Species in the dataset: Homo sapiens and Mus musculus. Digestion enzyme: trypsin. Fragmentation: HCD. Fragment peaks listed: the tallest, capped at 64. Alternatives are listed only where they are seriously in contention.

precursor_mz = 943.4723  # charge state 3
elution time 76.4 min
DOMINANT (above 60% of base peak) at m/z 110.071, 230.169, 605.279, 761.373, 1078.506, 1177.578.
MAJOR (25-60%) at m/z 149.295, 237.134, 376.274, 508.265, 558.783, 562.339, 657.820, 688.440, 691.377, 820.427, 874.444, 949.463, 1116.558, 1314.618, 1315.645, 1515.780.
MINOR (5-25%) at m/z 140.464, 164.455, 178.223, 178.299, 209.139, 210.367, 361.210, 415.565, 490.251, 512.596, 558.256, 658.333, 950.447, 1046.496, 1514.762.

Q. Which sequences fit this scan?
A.
1. (tmt)-MEN(deam)GVLGNALEGVHVEEEEGEK(tmt) | 99%

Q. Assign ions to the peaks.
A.
- 110.071: imm H
- 209.139: int. VH-CO
- 230.169: intact tag
- 237.134: int. VH
- 361.210: b1+
- 376.274: y1+
- 490.251: b2+
- 562.339: y3+
- 605.279: b3+
- 657.820: y9++
- 691.377: y4+
- 761.373: b5+
- 820.427: y5+
- 874.444: b6+
- 949.463: y6+
- 1078.506: y7+
- 1116.558: b9+
- 1177.578: y8+
- 1314.618: y9+
- 1514.762: b13+

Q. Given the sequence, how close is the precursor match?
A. m/z calculated: 943.4723. Resulting error: 0.0 ppm.